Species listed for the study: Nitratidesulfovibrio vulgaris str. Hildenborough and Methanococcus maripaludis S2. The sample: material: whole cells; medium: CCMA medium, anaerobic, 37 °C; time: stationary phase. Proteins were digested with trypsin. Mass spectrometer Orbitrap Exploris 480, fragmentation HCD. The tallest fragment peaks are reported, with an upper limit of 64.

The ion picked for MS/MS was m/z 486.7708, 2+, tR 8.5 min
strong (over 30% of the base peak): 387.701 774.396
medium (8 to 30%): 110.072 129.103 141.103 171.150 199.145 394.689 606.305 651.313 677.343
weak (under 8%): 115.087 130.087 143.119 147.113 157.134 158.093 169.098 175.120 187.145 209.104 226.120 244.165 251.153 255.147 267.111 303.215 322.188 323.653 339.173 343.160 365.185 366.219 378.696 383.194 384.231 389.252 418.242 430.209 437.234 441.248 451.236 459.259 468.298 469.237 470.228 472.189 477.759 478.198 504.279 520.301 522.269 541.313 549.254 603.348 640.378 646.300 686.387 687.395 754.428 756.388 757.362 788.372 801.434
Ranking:
1) VVPAGMDRK (confidence 0.99)
PTMs: none; Calculated mass: 971.5222 Da; Precursor mass error: +4.9 ppm; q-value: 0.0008; Protein: Menaquinone reductase, molybdopterin-binding-like subunit (qrcB, Q72E84); Location: 372-380; Protein's organism: Nitratidesulfovibrio vulgaris; Order taken from the database: G5-M6
Fragment matches: y_1-H2O (129.103); y_1-NH3 (130.087); internal PA-CO (141.103); y_1 (147.113); internal PA (169.098); a_2 (171.150); b_2 (199.145); internal PAG (226.120); y_2 (303.215); y_6++ (339.173); y_7-H2O++ (378.696); y_7++ (387.701); y_3 (418.242); y_8++ (437.234); internal PAGMD (472.189); y_5 (606.305); y_6 (677.343); y_7-H2O (756.388); y_7-NH3 (757.362); y_7 (774.396)
Looks chimeric with: LAHEYSPR (2+, m/z 486.75): y_1 (175.120); b_3 (322.188); y_4 (522.269); y_5 (651.313); y_6 (788.372)